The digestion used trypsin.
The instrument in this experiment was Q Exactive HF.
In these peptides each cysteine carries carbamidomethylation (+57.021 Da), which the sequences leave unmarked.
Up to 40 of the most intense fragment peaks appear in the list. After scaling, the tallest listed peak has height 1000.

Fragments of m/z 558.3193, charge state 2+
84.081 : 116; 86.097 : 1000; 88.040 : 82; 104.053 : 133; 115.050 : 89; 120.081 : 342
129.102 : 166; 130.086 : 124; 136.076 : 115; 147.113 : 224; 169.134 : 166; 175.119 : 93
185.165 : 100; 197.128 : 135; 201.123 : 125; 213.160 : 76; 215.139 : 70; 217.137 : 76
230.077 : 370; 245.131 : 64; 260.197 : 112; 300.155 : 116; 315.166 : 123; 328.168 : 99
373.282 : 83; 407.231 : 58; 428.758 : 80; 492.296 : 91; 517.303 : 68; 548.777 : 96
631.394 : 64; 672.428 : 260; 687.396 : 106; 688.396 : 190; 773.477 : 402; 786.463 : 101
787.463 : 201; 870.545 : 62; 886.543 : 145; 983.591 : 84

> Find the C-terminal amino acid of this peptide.
That is lysine (K).

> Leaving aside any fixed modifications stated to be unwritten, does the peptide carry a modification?
No, none to report.

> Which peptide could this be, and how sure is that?
GGDITLGELLK (confidence 85%); else GGDLTLGELLK (confidence 15%)

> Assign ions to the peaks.
- 86.097: Imm-L/I
- 773.477: y7
- 230.077: b3
- 672.428: y6
- 147.113: y1
- 129.102: y1-H2O
- 197.128: int IT-H2O
- 130.086: y1-NH3
- 84.081: Imm-K-NH3
- 300.155: int LGE
- 260.197: y2
- 492.296: y9-H2O²⁺
- 115.050: b2
- 373.282: y3
- 88.040: Imm-D
- 215.139: int IT